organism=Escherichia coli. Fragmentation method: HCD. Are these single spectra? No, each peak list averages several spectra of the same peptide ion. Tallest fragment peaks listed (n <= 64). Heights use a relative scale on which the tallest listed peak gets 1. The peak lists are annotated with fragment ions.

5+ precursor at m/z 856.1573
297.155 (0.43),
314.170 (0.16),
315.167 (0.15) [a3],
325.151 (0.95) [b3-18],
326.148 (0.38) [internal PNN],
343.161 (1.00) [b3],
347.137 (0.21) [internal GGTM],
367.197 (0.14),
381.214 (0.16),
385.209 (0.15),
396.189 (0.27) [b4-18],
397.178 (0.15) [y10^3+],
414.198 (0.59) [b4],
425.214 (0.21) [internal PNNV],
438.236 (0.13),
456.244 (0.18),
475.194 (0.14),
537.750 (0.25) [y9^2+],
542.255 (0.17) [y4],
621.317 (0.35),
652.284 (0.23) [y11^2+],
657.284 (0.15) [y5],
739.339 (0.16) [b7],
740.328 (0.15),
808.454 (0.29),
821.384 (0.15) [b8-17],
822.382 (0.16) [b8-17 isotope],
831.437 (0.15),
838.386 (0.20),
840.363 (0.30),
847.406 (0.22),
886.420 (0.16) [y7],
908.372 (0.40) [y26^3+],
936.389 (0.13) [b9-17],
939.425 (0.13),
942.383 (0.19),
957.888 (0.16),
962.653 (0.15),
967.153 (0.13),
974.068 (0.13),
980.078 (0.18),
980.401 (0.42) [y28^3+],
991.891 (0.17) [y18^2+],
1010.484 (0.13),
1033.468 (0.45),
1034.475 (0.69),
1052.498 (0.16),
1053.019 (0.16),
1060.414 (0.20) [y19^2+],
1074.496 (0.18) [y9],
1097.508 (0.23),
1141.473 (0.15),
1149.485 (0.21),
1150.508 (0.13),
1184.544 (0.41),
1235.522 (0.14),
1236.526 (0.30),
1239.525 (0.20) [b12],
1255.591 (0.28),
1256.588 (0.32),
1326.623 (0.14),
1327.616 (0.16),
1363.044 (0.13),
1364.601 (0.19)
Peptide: ENVAPNNVDNN[Deamidated]GVN[Deamidated]TGSGGTMLHSDGSSMN[Deamidated]NDGMTKDEEHK
Conf.: very low, 20%
Also possible: ENVAPN[Deamidated]NVDNN[Deamidated]GVNTGSGGTMLHSDGSSMN[Deamidated]NDGMTKDEEHK (very low, 10%); ENVAPN[Deamidated]NVDNNGVN[Deamidated]TGSGGTMLHSDGSSMN[Deamidated]NDGMTKDEEHK (very low, 5%); ENVAPNN[Deamidated]VDNN[Deamidated]GVNTGSGGTMLHSDGSSMN[Deamidated]NDGMTKDEEHK (very low, 5%)
Too few site-determining ions to place the modification firmly.